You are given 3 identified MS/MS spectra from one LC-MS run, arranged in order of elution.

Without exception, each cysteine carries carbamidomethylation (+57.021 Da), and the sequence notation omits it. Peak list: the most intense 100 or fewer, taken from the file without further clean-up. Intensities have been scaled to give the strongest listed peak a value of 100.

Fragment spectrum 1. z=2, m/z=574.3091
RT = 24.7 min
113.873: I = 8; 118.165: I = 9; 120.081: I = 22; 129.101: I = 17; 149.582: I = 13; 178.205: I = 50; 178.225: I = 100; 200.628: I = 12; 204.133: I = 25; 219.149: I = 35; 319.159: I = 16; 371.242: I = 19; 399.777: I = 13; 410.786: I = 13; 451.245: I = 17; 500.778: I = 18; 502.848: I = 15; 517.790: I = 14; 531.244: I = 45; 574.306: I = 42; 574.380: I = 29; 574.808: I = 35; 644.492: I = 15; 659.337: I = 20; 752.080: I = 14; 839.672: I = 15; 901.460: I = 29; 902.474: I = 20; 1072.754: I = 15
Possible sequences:
1. FVK(gg)KPDDGK	confident, 98%
Mods: a diglycine remnant of ubiquitin on K3 | Molecular formula: C51H82N14O16 | Monoisotopic mass: 1146.6033 Da | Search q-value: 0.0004
Fragment annotation: 120.081 = immonium F, 129.101 = y1-H2O, 204.133 = y2, 219.149 = a2, 319.159 = y3, 451.245 = y7²⁺, 500.778 = y8²⁺, 531.244 = y5, 574.306 = precursor²⁺, 574.808 = precursor²⁺ iso1, 659.337 = y6, 901.460 = y7

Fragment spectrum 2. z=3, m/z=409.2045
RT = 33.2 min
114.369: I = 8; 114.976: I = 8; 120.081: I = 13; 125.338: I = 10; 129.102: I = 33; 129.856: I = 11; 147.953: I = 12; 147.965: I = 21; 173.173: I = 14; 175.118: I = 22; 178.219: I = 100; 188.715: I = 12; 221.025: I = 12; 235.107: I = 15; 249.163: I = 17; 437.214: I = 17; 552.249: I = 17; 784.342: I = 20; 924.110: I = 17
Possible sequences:
1. KAK(gg)MTDFDR	probable, 85%
2. K(gg)AKMTDFDR	unlikely, 10%
These differ only in where the modification sits.
Mods: a diglycine remnant of ubiquitin on K3 | Molecular formula: C51H84N16O17S | Monoisotopic mass: 1224.5921 Da | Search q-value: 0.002
Fragment annotation, taking the likeliest candidate: 120.081 = immonium F, 175.118 = y1, 437.214 = y3, 552.249 = y4, 784.342 = y6

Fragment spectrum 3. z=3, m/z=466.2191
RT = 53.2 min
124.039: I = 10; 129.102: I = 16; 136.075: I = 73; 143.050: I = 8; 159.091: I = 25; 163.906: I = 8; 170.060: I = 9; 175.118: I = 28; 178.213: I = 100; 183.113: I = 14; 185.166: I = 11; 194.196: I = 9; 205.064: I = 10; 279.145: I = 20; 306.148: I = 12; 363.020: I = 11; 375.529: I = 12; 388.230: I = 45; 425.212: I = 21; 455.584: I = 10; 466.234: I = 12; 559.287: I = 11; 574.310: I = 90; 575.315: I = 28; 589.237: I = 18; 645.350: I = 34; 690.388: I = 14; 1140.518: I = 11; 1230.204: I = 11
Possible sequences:
1. GM(ox)AAAGNYAWVNR	confident, 99%
Mods: oxidation on M2 | Molecular formula: C60H89N19O18S | Monoisotopic mass: 1395.6354 Da | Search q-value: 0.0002
Fragment annotation: 136.075 = immonium Y, 159.091 = immonium W, 175.118 = y1, 205.064 = b2, 279.145 = y4-NH3²⁺, 388.230 = y3, 574.310 = y4, 575.315 = y4 iso1, 589.237 = b7, 645.350 = y5

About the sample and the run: The sample derives from Homo sapiens. Conditions of this sample: strain: HEK293T; material: cells; genotype: mysterin ATPase mutant (K2426A/K2775A) overexpression; extract: K-ε-GG ubiquitin remnant peptide enrichment. Peptides were generated by digestion with trypsin. Mass spectrometer Orbitrap Fusion Lumos, fragmentation HCD.